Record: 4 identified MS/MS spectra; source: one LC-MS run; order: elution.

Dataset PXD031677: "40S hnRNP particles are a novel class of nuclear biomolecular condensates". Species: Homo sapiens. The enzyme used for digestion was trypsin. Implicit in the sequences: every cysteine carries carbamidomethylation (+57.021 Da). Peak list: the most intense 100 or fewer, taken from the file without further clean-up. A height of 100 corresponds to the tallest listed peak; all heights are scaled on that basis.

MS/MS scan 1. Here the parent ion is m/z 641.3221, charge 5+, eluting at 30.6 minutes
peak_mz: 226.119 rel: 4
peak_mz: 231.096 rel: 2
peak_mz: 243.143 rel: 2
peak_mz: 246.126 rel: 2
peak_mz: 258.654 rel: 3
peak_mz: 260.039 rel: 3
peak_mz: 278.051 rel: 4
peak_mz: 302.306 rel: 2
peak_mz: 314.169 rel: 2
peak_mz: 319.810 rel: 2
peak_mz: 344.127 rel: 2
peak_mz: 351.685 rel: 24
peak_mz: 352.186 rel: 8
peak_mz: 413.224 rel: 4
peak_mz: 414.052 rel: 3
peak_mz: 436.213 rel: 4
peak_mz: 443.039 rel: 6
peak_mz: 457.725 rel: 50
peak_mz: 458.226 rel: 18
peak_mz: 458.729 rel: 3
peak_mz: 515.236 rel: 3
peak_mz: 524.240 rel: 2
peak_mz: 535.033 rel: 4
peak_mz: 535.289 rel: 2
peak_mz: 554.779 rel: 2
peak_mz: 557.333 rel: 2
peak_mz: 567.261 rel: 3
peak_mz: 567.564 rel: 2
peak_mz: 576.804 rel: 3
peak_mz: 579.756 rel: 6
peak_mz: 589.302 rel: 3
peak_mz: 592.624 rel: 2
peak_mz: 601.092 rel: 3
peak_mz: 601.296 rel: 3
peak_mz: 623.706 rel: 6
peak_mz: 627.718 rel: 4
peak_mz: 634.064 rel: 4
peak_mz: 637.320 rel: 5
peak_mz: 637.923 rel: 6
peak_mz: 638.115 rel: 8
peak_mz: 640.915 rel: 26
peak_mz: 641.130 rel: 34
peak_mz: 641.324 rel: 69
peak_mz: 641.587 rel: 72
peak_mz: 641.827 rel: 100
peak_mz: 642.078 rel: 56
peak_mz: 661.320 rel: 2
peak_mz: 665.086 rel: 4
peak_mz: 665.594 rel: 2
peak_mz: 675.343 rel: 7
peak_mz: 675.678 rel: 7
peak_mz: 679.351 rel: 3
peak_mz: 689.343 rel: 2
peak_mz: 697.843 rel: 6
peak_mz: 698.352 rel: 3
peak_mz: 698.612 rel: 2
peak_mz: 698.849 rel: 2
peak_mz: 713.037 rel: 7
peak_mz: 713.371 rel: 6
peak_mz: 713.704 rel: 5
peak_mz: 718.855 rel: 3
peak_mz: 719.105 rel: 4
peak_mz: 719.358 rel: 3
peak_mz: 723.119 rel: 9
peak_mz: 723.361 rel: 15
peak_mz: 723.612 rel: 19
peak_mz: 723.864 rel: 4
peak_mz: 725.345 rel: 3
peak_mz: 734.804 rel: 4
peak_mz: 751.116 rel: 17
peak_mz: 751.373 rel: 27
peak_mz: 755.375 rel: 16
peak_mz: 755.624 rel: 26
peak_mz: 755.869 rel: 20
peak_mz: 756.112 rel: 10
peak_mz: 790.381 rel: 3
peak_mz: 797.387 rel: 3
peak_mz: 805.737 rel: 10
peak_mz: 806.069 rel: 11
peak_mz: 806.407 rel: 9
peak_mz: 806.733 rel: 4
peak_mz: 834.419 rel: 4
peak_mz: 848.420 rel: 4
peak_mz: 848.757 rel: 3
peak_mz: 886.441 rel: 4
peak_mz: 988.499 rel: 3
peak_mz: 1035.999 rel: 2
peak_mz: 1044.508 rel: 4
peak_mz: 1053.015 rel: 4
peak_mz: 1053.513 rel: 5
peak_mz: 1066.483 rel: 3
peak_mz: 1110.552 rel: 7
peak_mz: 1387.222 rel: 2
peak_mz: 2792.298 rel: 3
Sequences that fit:
- ALETMNKYDLSGRPLNIKEDPDGENARR, probable
Mass error: -3.0 ppm
Taxon: Homo sapiens
Order not fixed by the main ion series: L2-E3, T4-M5, S11-K18, P21-D22, G23-E24, N25-R28
Interpreted peaks:
258.654	y4++
314.169	b3
351.685	y6++
352.186	y6++ 13C
457.725	y8++
458.226	y8++ 13C
458.729	y8++ 13C2
515.236	y9++
579.756	y10++
637.923	precursor-NH3^5
641.324	precursor^5
675.343	y18+++
675.678	y18+++ 13C
713.037	y19+++
713.371	y19+++ 13C
713.704	y19+++ 13C2
751.373	y20+++
805.737	y21+++
806.069	y21+++ 13C
806.407	y21+++ 13C2
834.419	b22+++
848.420	y22+++
848.757	y22+++ 13C
886.441	y23+++
1044.508	y27+++
1066.483	b9

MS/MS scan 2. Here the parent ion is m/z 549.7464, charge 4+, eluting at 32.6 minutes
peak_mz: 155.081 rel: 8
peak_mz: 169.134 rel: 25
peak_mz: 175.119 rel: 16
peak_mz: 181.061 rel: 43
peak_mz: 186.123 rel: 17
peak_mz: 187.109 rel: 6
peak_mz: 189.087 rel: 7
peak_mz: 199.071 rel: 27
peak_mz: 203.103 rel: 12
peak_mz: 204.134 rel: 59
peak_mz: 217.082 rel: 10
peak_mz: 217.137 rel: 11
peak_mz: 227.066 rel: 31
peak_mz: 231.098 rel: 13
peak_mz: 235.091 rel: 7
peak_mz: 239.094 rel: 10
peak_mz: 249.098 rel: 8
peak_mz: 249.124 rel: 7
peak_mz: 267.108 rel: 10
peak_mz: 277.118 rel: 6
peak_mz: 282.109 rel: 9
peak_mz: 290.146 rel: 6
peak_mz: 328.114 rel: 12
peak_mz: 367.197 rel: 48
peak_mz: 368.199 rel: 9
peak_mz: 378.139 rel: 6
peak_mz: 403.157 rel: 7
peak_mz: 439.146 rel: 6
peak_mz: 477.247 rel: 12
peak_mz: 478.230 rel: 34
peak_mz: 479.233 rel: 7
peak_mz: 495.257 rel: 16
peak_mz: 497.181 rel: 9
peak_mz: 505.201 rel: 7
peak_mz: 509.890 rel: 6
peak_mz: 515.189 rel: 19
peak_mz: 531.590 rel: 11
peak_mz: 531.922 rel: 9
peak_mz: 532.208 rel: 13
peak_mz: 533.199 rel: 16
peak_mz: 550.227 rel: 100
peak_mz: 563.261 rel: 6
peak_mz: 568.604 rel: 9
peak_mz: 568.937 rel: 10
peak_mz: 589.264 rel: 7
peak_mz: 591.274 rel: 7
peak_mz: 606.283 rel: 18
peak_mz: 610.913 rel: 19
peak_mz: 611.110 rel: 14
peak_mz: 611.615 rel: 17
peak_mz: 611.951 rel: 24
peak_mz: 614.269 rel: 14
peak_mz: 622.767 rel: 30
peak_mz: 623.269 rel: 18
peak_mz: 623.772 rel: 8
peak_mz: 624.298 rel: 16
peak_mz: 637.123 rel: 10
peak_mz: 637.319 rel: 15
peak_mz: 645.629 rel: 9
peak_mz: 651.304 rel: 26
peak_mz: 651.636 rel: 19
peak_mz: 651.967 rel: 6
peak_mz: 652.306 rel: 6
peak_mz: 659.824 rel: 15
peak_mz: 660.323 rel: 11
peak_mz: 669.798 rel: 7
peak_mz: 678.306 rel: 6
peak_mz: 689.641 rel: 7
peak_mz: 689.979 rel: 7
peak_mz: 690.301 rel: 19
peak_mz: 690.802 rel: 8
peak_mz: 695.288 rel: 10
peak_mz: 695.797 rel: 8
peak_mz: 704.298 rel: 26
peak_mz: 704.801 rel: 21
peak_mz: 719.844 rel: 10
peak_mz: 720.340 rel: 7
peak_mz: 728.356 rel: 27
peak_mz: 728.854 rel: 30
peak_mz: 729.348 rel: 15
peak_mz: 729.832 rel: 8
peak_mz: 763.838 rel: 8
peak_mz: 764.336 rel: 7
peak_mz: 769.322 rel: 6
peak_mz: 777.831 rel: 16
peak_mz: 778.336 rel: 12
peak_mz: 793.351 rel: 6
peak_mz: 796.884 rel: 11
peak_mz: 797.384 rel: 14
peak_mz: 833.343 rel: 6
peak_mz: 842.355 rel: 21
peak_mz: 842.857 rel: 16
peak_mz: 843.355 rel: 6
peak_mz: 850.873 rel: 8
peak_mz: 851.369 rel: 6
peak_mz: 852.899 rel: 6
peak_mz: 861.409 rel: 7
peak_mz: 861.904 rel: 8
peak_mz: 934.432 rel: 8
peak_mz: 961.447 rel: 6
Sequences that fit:
- EDTEEHHLRDYFEQYGK, confident
Mass error: +0.4 ppm
Order not fixed by the main ion series: T3-E4, L8-D10, Y11-F12, G16-K17
Interpreted peaks:
186.123	y2-H2O
187.109	y2-NH3
203.103	int(TE-CO)
204.134	y2
217.082	a2
227.066	b2-H2O
231.098	int(TE)
249.098	int(EH-H2O)
249.124	int(FE-CO)
267.108	int(EH)
277.118	int(FE)
328.114	b3-H2O
367.197	y3
368.199	y3 13C
477.247	y4-H2O
478.230	y4-NH3
479.233	y4-NH3 13C
495.257	y4
531.590	y12+++
531.922	y12+++ 13C
606.283	y5-H2O
622.767	b10-H2O++
623.269	b10-H2O++ 13C
623.772	b10-H2O++ 13C2
624.298	y5
651.304	y15+++
651.636	y15+++ 13C
651.967	y15+++ 13C2
652.306	y15+++ 13C3
659.824	y10++
660.323	y10++ 13C
689.641	y16+++
689.979	y16+++ 13C
704.298	b11-H2O++
704.801	b11-H2O++ 13C
719.844	y11-NH3++
720.340	y11-NH3++ 13C
728.356	y11++
728.854	y11++ 13C
777.831	b12-H2O++
778.336	b12-H2O++ 13C
796.884	y12++
797.384	y12++ 13C
842.355	b13-H2O++
842.857	b13-H2O++ 13C
843.355	b13-H2O++ 13C2
852.899	y13-NH3++
861.409	y13++
861.904	y13++ 13C
934.432	y7

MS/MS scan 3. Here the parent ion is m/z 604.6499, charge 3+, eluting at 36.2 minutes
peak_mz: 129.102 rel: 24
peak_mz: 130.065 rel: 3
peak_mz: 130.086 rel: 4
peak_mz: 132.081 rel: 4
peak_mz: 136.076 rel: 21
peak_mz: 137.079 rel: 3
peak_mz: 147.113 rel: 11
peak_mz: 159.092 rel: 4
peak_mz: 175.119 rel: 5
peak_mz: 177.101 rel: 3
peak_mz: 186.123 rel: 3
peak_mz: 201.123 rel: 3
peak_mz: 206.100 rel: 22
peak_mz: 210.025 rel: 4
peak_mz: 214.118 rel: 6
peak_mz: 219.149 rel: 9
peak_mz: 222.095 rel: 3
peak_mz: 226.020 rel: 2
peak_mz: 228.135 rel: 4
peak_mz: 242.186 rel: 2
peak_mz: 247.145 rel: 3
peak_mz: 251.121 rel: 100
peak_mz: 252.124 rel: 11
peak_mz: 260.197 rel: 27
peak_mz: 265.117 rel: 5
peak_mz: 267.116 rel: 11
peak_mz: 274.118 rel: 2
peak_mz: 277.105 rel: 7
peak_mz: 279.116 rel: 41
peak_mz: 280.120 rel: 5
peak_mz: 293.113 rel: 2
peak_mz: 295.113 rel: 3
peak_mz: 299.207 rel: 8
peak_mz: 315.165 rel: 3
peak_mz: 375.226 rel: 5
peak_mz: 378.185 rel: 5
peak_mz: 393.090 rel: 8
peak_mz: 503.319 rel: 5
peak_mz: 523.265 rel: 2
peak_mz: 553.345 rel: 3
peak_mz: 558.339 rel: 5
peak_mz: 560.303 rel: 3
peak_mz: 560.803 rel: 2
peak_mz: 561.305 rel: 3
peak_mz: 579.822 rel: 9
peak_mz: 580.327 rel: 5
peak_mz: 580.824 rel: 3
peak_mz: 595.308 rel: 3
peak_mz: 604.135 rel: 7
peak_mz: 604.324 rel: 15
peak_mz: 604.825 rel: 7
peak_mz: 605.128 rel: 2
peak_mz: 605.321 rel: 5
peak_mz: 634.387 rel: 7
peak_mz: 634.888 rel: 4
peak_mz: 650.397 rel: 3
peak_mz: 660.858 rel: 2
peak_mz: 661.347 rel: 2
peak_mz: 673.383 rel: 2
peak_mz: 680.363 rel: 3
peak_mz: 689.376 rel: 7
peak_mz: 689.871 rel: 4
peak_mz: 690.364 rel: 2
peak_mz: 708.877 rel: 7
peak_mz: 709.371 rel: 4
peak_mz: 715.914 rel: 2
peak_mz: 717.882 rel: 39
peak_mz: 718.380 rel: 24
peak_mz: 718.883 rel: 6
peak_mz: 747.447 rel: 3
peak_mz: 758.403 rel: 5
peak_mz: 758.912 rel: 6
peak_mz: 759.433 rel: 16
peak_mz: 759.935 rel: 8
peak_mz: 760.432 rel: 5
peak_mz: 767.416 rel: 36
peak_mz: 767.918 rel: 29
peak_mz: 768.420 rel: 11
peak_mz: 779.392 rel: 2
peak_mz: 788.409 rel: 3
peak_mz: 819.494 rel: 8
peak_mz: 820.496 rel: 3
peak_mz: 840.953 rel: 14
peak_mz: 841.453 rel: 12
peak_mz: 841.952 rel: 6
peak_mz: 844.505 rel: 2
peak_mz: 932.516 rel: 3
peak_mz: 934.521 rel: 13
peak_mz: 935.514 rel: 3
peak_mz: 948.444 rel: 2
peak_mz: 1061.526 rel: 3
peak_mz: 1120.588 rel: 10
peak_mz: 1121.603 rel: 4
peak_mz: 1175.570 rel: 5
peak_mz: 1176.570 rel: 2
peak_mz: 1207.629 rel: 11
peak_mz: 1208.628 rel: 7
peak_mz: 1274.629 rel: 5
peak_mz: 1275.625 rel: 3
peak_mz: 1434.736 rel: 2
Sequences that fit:
- MFVGGLSWDTSKKDLK, confident
Mass error: -0.5 ppm
Taxon: Homo sapiens
Order not fixed by the main ion series: T10-K12
Interpreted peaks:
129.102	y1-H2O
130.086	y1-NH3
147.113	y1
159.092	immonium W
201.123	int(LS)
214.118	int(VGG)
219.149	int(FV-CO)
228.135	int(GGL)
242.186	y2-H2O
247.145	int(FV)
251.121	a2
252.124	a2 13C
260.197	y2
274.118	int(SW)
279.116	b2
280.120	b2 13C
315.165	int(GGLS)
375.226	y3
378.185	b3
503.319	y4
595.308	y10-H2O++
660.858	y11++
680.363	y12-H2O++
689.376	y12++
689.871	y12++ 13C
708.877	y13-H2O++
717.882	y13++
718.380	y13++ 13C
718.883	y13++ 13C2
758.403	y14-H2O++
758.912	y14-NH3++
767.416	y14++
767.918	y14++ 13C
768.420	y14++ 13C2
819.494	y7
820.496	y7 13C
840.953	y15++
841.453	y15++ 13C
841.952	y15++ 13C2
934.521	y8
1120.588	y9
1207.629	y10
1208.628	y10 13C
Likely co-fragmented peptide: MYSYPARVPPPPPIAR (3+, m/z 604.66): y1 175.119, b2 295.113, y5 553.345, y6 650.397, y7 747.447, y8 844.505

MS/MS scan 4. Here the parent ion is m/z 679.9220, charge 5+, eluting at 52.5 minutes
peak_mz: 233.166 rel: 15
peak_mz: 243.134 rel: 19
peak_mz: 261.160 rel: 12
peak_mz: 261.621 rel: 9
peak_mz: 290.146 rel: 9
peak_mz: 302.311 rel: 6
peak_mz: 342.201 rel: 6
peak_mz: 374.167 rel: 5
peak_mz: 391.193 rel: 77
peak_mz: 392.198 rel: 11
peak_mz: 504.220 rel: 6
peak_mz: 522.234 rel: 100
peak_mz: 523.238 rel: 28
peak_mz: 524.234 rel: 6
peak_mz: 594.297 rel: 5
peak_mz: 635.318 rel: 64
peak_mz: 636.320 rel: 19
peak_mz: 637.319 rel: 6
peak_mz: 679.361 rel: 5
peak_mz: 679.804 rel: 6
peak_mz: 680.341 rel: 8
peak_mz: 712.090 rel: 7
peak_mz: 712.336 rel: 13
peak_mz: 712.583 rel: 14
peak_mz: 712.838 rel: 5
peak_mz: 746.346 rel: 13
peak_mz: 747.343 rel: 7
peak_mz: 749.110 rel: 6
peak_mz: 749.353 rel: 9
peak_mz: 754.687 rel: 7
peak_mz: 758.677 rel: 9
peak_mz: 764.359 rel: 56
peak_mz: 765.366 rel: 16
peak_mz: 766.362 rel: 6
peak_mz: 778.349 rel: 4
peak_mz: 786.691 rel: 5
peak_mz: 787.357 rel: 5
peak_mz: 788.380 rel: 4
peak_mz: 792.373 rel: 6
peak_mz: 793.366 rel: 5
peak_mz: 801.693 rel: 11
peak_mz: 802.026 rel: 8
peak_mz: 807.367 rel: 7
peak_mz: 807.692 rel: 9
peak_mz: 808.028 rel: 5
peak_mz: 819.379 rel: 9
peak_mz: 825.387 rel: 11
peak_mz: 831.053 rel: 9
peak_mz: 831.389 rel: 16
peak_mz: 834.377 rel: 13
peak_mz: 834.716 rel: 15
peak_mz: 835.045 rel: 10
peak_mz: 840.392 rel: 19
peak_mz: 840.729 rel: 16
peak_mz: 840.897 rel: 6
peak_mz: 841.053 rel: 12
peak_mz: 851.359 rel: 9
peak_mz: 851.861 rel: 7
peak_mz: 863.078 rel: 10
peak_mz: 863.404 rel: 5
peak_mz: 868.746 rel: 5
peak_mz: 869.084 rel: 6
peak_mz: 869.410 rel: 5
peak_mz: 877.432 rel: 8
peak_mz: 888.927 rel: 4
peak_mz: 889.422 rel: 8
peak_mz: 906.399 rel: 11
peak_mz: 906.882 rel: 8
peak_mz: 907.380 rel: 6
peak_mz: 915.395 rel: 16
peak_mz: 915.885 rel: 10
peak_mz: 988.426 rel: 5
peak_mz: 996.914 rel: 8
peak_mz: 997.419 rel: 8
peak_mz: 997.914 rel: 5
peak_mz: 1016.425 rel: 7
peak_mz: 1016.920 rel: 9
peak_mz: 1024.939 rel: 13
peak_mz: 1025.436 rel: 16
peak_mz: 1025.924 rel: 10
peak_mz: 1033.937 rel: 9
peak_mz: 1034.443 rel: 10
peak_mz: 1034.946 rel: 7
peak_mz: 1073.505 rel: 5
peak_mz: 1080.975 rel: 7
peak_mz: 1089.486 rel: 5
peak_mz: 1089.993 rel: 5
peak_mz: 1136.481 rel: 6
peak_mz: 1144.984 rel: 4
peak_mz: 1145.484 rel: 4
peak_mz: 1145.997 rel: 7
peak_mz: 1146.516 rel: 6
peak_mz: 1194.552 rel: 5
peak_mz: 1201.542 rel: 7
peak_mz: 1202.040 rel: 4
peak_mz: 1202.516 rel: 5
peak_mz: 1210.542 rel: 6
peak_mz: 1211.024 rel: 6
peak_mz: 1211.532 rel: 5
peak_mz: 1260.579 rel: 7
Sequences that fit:
- EDTEEHHLRDYFEQYGKIEVIEIMTDR, confident
Mass error: -1.2 ppm
Order not fixed by the main ion series: E1-E13, G16-K17, I18-E19, D26-R27
Interpreted peaks:
243.134	int(IE)
261.621	y4++
290.146	y2
342.201	int(IEV)
374.167	y3-NH3
391.193	y3
392.198	y3 13C
504.220	y4-H2O
522.234	y4
523.238	y4 13C
635.318	y5
636.320	y5 13C
637.319	y5 13C2
746.346	y6-H2O
747.343	y6-H2O 13C
764.359	y6
765.366	y6 13C
807.367	b19+++
840.392	b20+++
840.729	b20+++ 13C
851.359	b13++
851.861	b13++ 13C
877.432	y7
906.882	b14-NH3++
907.380	b14-NH3++ 13C
915.395	b14++
996.914	b15++
997.419	b15++ 13C
997.914	b15++ 13C2
1016.425	b16-H2O++
1016.920	b16-H2O++ 13C
1080.975	b17-NH3++
1089.486	b17++
1089.993	b17++ 13C
1201.542	b19-H2O++
1202.040	b19-H2O++ 13C
1210.542	b19++